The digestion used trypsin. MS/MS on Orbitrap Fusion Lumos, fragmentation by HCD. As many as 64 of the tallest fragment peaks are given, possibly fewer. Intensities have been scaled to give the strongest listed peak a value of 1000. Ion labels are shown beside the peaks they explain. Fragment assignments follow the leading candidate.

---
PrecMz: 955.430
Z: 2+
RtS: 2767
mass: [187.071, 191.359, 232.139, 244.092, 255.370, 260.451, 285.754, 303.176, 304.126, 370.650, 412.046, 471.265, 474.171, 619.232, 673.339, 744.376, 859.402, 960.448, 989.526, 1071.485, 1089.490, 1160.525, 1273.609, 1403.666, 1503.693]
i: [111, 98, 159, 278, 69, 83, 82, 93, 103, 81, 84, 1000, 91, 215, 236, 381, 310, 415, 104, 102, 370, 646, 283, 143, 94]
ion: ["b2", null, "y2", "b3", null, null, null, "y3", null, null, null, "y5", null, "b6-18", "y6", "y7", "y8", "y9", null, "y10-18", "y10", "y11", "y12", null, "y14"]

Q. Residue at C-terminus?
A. Arginine, R.

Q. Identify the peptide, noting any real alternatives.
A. DAGYTELAETDAW[Oxidation]PAAGR
Match probability: 0.90

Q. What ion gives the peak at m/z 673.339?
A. At m/z 673.339: y6, corresponding to the last 6 residues (WPAAGR), charge 1+.

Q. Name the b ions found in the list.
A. b2 and b3.